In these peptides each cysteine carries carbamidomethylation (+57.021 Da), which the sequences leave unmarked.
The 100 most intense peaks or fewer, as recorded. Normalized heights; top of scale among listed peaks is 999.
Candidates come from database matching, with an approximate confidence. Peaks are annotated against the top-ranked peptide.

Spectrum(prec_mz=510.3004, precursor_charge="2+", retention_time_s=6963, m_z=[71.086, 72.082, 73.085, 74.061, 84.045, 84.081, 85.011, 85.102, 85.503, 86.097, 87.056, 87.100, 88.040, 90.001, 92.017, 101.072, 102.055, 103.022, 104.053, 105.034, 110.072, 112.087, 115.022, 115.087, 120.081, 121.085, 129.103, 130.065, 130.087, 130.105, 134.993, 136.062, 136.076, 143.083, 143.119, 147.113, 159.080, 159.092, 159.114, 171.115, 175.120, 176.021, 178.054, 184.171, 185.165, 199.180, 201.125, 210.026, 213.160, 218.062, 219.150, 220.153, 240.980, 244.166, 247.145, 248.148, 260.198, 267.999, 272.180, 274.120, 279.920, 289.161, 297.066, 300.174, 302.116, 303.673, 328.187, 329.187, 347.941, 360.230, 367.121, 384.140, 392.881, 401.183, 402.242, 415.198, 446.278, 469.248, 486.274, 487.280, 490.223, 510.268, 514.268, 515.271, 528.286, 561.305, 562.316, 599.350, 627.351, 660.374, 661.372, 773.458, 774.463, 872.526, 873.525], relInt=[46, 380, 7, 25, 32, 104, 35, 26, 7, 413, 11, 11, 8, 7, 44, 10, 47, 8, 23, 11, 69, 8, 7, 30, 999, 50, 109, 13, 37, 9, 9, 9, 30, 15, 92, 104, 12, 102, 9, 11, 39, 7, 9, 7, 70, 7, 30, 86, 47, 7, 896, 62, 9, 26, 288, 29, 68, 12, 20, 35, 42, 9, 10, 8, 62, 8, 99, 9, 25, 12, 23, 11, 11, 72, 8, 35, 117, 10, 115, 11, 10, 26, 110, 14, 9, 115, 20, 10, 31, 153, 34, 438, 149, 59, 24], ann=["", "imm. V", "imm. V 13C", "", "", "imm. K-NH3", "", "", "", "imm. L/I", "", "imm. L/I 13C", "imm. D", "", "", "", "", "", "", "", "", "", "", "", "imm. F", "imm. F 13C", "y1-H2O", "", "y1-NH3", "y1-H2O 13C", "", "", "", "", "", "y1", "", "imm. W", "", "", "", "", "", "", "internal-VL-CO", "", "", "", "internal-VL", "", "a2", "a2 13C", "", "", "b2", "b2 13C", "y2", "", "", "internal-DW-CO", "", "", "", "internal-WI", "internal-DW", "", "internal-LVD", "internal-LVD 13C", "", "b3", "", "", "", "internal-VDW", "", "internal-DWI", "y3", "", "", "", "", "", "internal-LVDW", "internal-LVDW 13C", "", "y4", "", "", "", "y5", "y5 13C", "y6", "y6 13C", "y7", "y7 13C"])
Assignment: FVLVDWIK [confident, 99%]
Mods: none
Elemental formula: C52H78N10O11
Theoretical neutral mass: 1018.5852 Da
Mass error: +1.1 ppm
Precursor neutral mass: 1018.586 Da
Order not fixed by the main ion series: none

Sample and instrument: The digesting enzyme was trypsin. Run on Q Exactive.